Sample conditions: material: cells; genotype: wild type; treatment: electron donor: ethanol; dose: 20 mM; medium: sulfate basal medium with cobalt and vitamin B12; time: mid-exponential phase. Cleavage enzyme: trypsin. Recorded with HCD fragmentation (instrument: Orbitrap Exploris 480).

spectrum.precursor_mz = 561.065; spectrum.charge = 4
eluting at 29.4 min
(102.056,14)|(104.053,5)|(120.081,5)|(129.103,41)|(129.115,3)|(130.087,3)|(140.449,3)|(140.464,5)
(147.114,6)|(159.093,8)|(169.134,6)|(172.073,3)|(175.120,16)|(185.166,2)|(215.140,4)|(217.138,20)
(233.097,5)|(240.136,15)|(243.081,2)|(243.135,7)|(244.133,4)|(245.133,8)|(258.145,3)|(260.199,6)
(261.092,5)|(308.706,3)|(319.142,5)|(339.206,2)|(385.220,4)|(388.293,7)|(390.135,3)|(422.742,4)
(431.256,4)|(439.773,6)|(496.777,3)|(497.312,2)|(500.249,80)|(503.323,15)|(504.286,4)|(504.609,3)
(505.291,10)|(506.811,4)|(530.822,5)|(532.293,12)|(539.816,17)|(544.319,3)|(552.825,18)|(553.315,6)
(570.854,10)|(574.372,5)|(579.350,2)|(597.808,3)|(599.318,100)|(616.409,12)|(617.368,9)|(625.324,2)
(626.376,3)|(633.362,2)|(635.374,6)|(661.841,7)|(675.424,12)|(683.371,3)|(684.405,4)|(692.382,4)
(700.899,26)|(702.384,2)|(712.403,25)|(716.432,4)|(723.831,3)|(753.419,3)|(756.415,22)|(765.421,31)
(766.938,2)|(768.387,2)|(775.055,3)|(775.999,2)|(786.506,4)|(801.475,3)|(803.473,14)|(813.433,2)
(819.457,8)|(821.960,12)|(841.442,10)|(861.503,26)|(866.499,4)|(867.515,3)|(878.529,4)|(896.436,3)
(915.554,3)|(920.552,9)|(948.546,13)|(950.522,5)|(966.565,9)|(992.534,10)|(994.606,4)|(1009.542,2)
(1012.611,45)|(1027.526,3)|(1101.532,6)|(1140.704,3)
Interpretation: RIDDVLEMEKPEGLIDKLK (very high)
Modifications: none
Molecular formula: C98H169N25O32S
Share of listed intensity explained: 61%
Bonds covered: 15 of 18
Order taken from the database: R1-D3, G13-L14
Ion assignments:
147.114	y1
260.199	y2
388.293	y3
503.323	y4
616.409	y5
308.706	y5²⁺
786.506	y7
915.554	y8
1012.611	y9
506.811	y9²⁺
1140.704	y10
570.854	y10²⁺
635.374	y11²⁺
700.899	y12²⁺
765.421	y13²⁺
821.960	y14²⁺
385.220	b3
500.249	b4
599.318	b5
712.403	b6
841.442	b7
1101.532	b9
129.103	y1-H2O
130.087	y1-NH3
994.606	y9-H2O
626.376	y11-H2O²⁺
692.382	y12-NH3²⁺
756.415	y13-H2O²⁺
129.115	a1
684.405	a6
215.140	int(LE-CO)
233.097	int(EM-CO)
240.136	int(EK-H2O)
243.081	int(EM-H2O)
243.135	int(LE)
258.145	int(EK)
261.092	int(EM)
390.135	int(EME)
625.324	int(PEGLID)
102.056	imm E
104.053	imm M